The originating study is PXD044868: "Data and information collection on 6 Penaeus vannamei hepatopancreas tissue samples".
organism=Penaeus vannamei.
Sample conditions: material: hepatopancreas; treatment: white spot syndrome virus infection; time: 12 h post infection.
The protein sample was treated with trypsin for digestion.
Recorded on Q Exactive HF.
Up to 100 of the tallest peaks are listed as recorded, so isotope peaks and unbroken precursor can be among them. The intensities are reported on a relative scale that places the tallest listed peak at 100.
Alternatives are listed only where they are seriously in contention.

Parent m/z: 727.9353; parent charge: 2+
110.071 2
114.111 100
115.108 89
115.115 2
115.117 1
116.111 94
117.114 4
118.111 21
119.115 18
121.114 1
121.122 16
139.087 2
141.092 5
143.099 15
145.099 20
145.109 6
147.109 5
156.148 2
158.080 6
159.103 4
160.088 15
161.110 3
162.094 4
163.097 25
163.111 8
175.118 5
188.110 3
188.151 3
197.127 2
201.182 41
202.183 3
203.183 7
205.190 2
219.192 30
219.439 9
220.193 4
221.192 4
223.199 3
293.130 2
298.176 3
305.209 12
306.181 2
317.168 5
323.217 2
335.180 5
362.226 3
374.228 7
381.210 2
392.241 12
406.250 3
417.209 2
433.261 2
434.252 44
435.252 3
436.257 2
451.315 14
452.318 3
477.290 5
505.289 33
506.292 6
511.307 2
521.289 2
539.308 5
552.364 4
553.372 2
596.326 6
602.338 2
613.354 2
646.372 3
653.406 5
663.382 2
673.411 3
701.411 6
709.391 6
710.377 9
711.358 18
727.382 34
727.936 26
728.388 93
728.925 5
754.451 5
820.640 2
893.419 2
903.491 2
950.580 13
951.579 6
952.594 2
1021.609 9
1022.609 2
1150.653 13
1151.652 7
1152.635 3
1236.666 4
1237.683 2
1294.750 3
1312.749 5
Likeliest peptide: [iTRAQ8plex]-EAPVTTTK[iTRAQ8plex]
Est. probability: 99%
Alternative assignments: none in contention
PTMs: an iTRAQ 8-plex tag on the N-terminus and an iTRAQ 8-plex tag on K8
Chemical formula: C50[13C]14H111N15[15N]2O20
Calculated monoisotopic mass: 1453.8602 Da
Error: -2.8 ppm
Cleavages seen: 7 of 7
From protein: Smoothelin domain-containing protein (C7M84_000069, A0A3R7PSG3)
Protein positions: 338-345
Measured neutral mass: 1453.856 Da
Residues whose order the peaks leave open: none
Fragment matches:
| m/z | ion |
|---|---|
| 114.111 | reporter |
| 115.108 | reporter |
| 115.115 | reporter |
| 115.117 | reporter |
| 116.111 | reporter |
| 117.114 | reporter |
| 118.111 | reporter |
| 119.115 | reporter |
| 121.114 | reporter |
| 121.122 | reporter |
| 298.176 | PVT internal |
| 305.209 | intact tag |
| 406.250 | a1+ |
| 434.252 | b1+ |
| 435.252 | b1+ iso1 |
| 436.257 | b1+ iso2 |
| 451.315 | y1+ |
| 452.318 | y1+ iso1 |
| 477.290 | a2+ |
| 505.289 | b2+ |
| 506.292 | b2+ iso1 |
| 511.307 | y7++ |
| 552.364 | y2+ |
| 553.372 | y2+ iso1 |
| 602.338 | b3+ |
| 653.406 | y3+ |
| 673.411 | a4+ |
| 701.411 | b4+ |
| 727.936 | p++ |
| 754.451 | y4+ |
| 903.491 | b6+ |
| 950.580 | y6+ |
| 951.579 | y6+ iso1 |
| 1021.609 | y7+ |
| 1022.609 | y7+ iso1 |